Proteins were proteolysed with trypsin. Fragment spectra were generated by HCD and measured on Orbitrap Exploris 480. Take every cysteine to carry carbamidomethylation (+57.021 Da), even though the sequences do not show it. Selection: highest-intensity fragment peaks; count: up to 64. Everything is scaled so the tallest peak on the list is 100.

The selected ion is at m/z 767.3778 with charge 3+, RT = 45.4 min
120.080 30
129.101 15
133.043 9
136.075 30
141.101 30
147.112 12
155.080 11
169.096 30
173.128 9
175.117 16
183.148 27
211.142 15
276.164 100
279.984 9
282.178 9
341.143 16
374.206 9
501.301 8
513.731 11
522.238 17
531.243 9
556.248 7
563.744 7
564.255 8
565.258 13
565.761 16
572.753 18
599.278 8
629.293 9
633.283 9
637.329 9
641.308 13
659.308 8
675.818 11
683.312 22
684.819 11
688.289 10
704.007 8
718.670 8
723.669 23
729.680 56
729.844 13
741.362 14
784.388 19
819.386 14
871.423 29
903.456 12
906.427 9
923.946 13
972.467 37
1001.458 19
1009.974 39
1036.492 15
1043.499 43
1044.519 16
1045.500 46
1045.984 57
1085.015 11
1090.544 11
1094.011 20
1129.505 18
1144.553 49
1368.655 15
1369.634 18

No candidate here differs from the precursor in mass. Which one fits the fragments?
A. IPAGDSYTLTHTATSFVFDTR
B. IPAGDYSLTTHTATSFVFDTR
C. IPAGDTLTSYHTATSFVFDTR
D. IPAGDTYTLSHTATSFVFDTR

It's D: IPAGDTYTLSHTATSFVFDTR.

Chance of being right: 99%
Peak assignments: 175.117 y1 +R, 276.164 y2 +T, 637.329 y5 +VFD, 784.388 y6 +F, 871.423 y7 +S, 972.467 y8 +T, 1043.499 y9 +A, 1144.553 y10 +T, 641.308 y11^2+ +H, 1368.655 y12 +S, 684.819 y12^2+, 741.362 y13^2+ +L, 923.946 y16^2+ +TYT, 1009.974 y18^2+ +GD, 1045.500 y19^2+ +A, 1094.011 y20^2+ +P, 729.680 y20^3+, 211.142 b2 +IP, 282.178 b3 +A, 819.386 b8, 629.293 b12^2+, 675.818 y12-H2O^2+, 1001.458 y18-NH3^2+, 1036.492 y19-H2O^2+, 1085.015 y20-H2O^2+, 183.148 a2, 141.101 int PA-CO, 169.096 int PA, 341.143 int PAGD, 120.080 Imm-F, 136.075 Imm-Y